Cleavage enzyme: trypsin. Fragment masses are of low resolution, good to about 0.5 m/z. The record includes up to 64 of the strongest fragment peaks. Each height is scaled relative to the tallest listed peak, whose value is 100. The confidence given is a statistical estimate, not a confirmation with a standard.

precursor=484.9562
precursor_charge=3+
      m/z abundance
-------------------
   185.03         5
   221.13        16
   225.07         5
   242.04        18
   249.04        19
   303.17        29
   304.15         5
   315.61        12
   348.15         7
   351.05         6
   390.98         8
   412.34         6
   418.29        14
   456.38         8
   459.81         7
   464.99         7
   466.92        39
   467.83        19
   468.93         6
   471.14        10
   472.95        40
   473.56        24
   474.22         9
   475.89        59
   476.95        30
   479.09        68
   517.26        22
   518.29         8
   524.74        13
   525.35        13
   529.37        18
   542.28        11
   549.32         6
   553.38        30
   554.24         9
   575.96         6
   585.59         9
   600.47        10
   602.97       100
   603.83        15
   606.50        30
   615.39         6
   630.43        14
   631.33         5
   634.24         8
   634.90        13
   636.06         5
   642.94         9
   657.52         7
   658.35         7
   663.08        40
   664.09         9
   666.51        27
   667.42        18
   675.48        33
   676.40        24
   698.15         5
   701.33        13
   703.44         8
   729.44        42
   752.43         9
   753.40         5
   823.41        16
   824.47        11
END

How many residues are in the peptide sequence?
A total of 13 residues.

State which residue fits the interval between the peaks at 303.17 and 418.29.
The gap amounts to 115.12; the matching residue is aspartate (D) at residue mass 115.03.

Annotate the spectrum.
y(2) +KR (303.17); y(3) +D (418.29); y(4) +V (517.26); y(5) +I (630.43); y(6) +A (701.33); y(8)^2 +PL (456.38); y(10)^2 +DA (549.32); y(11)^2 +N (606.50); y(12)^2 +L (663.08); b(4) (471.14); b(5) +A (542.28); b(7) +PL (752.43); b(8) +A (823.41); b(8)^2 (412.34); b(11)^2 +IVD (575.96); b(2)-17 (225.07); b(9)-18^2 (459.81); p-18^3 (479.09); y(5) isotope (631.33); b(7) isotope (753.40); b(8) isotope (824.47)

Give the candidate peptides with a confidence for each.
KLNDAPLAIVDKR (99%)

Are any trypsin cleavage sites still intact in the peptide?
missed=2; after K1 and K12.

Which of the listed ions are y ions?
y2, y3, y4, y5, y6, y8, y10, y11 and y12.

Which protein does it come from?
ribose-phosphate diphosphokinase (CHLRE_08g378850v5, A0A2K3DHX3), residues 286 to 298.